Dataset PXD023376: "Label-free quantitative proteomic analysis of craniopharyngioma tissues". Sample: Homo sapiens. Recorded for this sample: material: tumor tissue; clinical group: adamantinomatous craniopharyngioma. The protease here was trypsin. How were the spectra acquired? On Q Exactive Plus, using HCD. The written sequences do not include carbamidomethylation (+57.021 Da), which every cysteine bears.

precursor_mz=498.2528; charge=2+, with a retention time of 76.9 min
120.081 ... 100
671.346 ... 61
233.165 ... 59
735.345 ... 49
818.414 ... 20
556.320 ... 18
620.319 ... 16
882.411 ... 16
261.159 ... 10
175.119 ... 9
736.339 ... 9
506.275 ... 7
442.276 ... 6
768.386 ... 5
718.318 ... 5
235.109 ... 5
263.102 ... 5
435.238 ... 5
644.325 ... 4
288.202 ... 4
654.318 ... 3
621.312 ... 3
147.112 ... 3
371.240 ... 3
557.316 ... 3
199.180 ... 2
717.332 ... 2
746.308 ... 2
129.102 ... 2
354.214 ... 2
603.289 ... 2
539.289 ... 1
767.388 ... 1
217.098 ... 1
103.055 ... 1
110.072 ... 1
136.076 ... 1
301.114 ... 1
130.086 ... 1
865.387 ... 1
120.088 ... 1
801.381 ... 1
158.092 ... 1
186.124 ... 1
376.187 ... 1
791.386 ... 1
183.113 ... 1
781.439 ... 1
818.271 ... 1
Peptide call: LFDNAM(+15.99)LR (confidence 99%)
Mods: oxidation on M6
Order not fixed by the main ion series: none
Interpreted peaks: imm F (120.081); y1-NH3 (158.092); y1 (175.119); a2 (233.165); FD-CO internal (235.109); b2 (261.159); FD internal (263.102); y2 (288.202); DNA internal (301.114); y3-CH4SO (371.240); b3 (376.187); y3 (435.238); y4-CH4SO (442.276); y4 (506.275); y5-CH4SO (556.320); y5-NH3 (603.289); y5 (620.319); y6-CH4SO (671.346); y6-H2O (717.332); y6-NH3 (718.318); y6 (735.345); y7-CH4SO (818.414); y7-NH3 (865.387); y7 (882.411)